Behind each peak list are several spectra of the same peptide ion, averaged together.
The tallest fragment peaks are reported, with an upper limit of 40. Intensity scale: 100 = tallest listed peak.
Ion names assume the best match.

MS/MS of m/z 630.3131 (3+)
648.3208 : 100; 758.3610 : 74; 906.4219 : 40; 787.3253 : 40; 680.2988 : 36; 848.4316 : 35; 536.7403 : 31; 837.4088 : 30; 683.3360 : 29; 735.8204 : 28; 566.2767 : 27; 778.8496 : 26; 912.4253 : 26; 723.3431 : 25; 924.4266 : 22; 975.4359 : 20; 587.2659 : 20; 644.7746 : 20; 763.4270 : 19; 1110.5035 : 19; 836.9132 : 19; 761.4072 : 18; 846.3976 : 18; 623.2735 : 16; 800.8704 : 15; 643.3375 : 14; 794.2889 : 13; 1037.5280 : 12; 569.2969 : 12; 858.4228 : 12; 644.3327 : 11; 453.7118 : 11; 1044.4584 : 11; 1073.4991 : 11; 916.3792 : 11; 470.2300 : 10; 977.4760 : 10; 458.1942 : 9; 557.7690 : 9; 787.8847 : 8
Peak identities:
648.3208,y6
761.4072,y7 +I
848.4316,y8 +S
977.4760,y9 +E
566.2767,y11 2+ +PG
643.3375,b6
758.3610,b7 +D
912.4253,b9 +PG
778.8496,b15 2+
557.7690,y11-NH3 2+
837.4088,b8-H2O
1110.5035,b11-H2O
644.3327,b6 iso1
Putative IDs:
1) KNEVTADPGESISDLSAR (90%)
Modified residues: none; Elemental formula: C77H129N23O32; Theoretical neutral mass: 1887.9174 Da; Bond coverage: 7 of 17

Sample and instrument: Species: Zea mays. The peptide ions were fragmented by CID.